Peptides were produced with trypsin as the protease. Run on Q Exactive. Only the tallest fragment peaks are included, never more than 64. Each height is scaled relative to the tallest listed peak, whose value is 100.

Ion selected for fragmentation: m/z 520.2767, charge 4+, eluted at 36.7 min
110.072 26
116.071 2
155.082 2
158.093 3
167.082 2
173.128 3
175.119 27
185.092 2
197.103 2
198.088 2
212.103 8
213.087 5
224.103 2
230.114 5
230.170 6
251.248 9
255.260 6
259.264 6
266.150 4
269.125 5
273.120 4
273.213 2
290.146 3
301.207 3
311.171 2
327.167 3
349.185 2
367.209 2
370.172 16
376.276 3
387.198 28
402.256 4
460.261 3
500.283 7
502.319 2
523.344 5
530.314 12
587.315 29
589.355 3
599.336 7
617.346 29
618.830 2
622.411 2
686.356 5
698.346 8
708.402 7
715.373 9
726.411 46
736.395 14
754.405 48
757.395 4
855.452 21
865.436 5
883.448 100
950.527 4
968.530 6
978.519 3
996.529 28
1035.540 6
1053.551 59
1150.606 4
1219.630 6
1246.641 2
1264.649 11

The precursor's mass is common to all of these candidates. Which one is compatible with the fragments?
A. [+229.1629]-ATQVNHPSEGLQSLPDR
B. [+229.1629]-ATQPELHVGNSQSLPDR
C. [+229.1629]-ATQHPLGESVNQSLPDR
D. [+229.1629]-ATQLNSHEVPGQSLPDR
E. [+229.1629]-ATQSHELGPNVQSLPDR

The answer is E.

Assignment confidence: near certain
Labelled peaks:
m/z 110.072: immonium H
m/z 155.082: GP internal
m/z 158.093: y1-NH3
m/z 175.119: y1
m/z 185.092: PD-CO internal
m/z 212.103: PN internal
m/z 213.087: PD internal
m/z 230.114: TQ internal
m/z 230.170: whole tag
m/z 269.125: GPN internal
m/z 273.120: y2-NH3
m/z 273.213: a1
m/z 290.146: y2
m/z 301.207: b1
m/z 311.171: PNV internal
m/z 349.185: y6-H2O^2
m/z 370.172: y3-NH3
m/z 387.198: y3
m/z 402.256: b2
m/z 500.283: y4
m/z 502.319: a3
m/z 530.314: b3
m/z 587.315: y5
m/z 589.355: a4
m/z 599.336: b4-H2O
m/z 617.346: b4
m/z 698.346: y6-NH3
m/z 715.373: y6
m/z 726.411: a5
m/z 736.395: b5-H2O
m/z 754.405: b5
m/z 855.452: a6
m/z 865.436: b6-H2O
m/z 883.448: b6
m/z 978.519: b7-H2O
m/z 996.529: b7
m/z 1035.540: b8-H2O
m/z 1053.551: b8
m/z 1150.606: b9
m/z 1246.641: b10-H2O
m/z 1264.649: b10